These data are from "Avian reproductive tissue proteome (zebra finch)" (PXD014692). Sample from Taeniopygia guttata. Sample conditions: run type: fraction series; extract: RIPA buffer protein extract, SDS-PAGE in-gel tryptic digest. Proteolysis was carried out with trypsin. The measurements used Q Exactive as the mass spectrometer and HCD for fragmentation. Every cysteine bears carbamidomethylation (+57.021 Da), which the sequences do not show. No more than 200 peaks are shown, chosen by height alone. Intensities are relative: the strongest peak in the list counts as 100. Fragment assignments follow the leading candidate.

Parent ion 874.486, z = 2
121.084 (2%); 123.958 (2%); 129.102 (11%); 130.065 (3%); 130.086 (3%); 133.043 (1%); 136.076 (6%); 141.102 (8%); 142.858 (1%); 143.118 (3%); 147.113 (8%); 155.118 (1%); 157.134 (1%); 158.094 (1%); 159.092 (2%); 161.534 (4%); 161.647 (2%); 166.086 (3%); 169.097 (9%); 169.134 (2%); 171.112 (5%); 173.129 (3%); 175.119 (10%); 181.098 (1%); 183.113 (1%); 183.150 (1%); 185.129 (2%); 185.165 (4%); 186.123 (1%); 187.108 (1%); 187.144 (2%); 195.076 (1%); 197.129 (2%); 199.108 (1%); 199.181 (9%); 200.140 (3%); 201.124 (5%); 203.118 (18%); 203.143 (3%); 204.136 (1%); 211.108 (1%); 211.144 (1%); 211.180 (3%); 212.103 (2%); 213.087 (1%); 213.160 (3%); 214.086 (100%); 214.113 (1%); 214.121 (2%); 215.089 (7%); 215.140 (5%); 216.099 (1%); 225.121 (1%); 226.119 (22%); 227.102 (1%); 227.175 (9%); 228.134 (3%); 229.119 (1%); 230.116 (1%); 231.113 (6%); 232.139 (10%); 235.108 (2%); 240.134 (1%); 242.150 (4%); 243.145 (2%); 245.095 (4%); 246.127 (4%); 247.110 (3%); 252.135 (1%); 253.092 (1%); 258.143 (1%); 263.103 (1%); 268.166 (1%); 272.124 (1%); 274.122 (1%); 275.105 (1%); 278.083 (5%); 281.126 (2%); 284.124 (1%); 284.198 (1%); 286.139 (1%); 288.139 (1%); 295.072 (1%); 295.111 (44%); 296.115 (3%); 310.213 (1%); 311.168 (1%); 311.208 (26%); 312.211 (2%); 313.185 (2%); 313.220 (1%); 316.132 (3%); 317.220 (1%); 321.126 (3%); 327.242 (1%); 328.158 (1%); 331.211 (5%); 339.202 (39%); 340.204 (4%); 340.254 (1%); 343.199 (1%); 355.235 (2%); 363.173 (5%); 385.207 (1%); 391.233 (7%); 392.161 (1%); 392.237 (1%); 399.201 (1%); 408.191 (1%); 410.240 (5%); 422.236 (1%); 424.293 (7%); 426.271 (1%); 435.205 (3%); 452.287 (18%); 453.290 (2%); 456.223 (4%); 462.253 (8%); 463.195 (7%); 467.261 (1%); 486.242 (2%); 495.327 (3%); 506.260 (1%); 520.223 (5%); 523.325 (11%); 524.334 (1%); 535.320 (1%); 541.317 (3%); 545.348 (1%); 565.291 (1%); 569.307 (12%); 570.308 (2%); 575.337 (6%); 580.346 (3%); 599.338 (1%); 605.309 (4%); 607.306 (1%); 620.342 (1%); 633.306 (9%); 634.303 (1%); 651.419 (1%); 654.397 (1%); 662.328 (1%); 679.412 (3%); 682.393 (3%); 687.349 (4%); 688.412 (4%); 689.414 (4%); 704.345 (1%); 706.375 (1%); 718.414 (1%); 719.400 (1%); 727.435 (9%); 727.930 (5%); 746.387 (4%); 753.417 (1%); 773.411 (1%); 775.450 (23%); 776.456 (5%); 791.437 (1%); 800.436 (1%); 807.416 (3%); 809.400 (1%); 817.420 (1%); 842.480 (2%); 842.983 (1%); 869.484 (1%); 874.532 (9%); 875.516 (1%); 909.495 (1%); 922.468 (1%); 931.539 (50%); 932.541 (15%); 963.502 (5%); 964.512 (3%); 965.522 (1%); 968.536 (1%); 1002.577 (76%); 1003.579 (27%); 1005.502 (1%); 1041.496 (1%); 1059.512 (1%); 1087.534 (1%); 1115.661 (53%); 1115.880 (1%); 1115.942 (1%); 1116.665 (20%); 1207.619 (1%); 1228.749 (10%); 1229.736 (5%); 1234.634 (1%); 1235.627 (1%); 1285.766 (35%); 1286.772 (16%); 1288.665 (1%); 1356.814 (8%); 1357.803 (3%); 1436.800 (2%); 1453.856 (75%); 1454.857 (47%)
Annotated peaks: 175.12 = y1 +R; 232.14 = y2 +G; 331.21 = y3 +V; 462.25 = y4 +M; 575.34 = y5 +L; 688.41 = y6 +L; 775.45 = y7 +S; 931.54 = y9 +GV; 1002.58 = y10 +A; 1115.66 = y11 +I; 1228.75 = y12 +L; 1285.77 = y13 +G; 1356.81 = y14 +A; 1453.86 = y15 +P; 727.44 = y15^2+; 295.11 = b2 +FM(ox); 392.16 = b3 +P; 463.20 = b4 +A; 520.22 = b5 +G; 633.31 = b6 +L; 746.39 = b7 +I; 817.42 = b8 +A; 158.09 = y1-17; 231.11 = b2-64; 399.20 = b4-64; 456.22 = b5-64; 569.31 = b6-64; 682.39 = b7-64; 435.21 = a4; 605.31 = a6; 842.48 = precursor-64^2+; 141.10 = internal-PA-28; 143.12 = internal-GL-28; 157.13 = internal-IA-28; 169.10 = internal-PA; 171.11 = internal-GL; 173.13 = internal-SL-28; 183.11 = internal-SL-18; 185.13 = internal-IA; 187.11 = internal-VS; 199.18 = internal-LI-28; 201.12 = internal-SL; 226.12 = internal-PAG; 227.18 = internal-LI; 228.13 = internal-AGV; 242.15 = internal-AGL; 245.10 = internal-M(ox)P; 284.20 = internal-GLI; 288.14 = internal-MVG; 316.13 = internal-M(ox)PA; 339.20 = internal-PAGL; 355.24 = internal-AGLI; 452.29 = internal-PAGLI; 523.33 = internal-PAGLIA; 296.12 = b2 iso1; 340.20 = internal-PAGL iso1; 453.29 = internal-PAGLI iso1; 570.31 = b6-64 iso1; 689.41 = y6 iso1; 727.93 = y15^2+ iso1; 776.46 = y7 iso1; 842.98 = precursor-64^2+ iso1; 932.54 = y9 iso1; 1003.58 = y10 iso1; 1116.67 = y11 iso1; 1286.77 = y13 iso1; 1454.86 = y15 iso1
Leading candidate: FM(ox)PAGLIAGVSLLMVGR [99%]
Modified residues: oxidation on M2 | Elemental formula: C79H134N20O20S2 | Calculated monoisotopic mass: 1746.9525 Da | Intensity explained: 66% | Backbone bonds with an ion: 14 of 16 | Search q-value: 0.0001 | Taxon: Taeniopygia guttata | Precursor neutral mass: 1746.957 Da